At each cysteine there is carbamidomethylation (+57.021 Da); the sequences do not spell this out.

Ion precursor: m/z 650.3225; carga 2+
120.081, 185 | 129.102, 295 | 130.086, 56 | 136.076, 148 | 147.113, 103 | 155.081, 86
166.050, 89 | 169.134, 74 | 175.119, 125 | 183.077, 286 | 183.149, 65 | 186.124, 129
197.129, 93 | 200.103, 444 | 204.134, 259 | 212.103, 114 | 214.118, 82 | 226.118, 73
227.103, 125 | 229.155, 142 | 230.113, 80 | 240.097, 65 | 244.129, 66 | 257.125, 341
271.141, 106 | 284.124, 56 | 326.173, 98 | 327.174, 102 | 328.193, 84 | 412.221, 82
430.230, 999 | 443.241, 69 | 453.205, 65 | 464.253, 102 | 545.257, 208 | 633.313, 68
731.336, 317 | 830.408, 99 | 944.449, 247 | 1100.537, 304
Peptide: AQGVNVWDPEGK
Estimated probability: 0.99
Modified residues: none | Theoretical neutral mass: 1298.6255 Da | Error: +3.8 ppm | Bonds covered: 9 of 11 | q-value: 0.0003
Ion assignments: 430.23 (y4) | 200.10 (b2) | 257.13 (b3) | 731.34 (y6) | 1100.54 (y10) | 129.10 (y1-H2O) | 183.08 (b2-NH3) | 204.13 (y2) | 944.45 (y8) | 545.26 (y5) | 186.12 (y2-H2O) | 227.10 (internal-PE) | 271.14 (internal-GVN) | 147.11 (y1) | 830.41 (y7) | 412.22 (y4-H2O) | 214.12 (internal-VN) | 240.10 (b3-NH3) | 453.21 (b5-NH3) | 284.12 (internal-PEG) | 130.09 (y1-NH3)

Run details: The biological source of the sample is Sporothrix sp. Digestion: trypsin. Precursors were fragmented using HCD; instrument: Orbitrap Exploris 480.